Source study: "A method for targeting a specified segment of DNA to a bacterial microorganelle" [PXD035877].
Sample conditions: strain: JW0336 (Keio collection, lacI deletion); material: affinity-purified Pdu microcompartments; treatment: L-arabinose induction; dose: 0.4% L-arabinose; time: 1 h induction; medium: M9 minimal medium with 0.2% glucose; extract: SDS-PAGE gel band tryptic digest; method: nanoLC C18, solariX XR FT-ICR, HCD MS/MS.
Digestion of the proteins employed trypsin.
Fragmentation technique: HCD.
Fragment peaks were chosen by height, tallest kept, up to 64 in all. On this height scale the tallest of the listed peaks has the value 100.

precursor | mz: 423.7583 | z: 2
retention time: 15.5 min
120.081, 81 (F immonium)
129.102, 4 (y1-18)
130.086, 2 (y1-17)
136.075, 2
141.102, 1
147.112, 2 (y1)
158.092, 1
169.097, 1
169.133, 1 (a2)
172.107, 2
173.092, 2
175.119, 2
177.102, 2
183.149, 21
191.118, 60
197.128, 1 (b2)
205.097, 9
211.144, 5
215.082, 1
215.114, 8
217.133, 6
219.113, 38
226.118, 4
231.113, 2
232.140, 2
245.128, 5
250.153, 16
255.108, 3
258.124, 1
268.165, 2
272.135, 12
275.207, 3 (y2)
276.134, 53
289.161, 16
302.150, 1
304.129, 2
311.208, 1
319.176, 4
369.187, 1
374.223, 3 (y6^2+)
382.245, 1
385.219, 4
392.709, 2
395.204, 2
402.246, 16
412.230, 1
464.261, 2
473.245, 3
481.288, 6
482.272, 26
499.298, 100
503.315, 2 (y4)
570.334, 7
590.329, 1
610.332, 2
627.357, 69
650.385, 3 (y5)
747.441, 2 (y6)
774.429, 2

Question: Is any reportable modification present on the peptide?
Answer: No.

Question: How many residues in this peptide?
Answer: It has 7 residues.

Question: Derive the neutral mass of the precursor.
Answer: 845.502 Da [(m/z − 1.00728) × 2].

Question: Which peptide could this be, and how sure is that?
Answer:
1. VPFLDKK - 95%

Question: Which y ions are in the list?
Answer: y1, y2, y4, y5 and y6.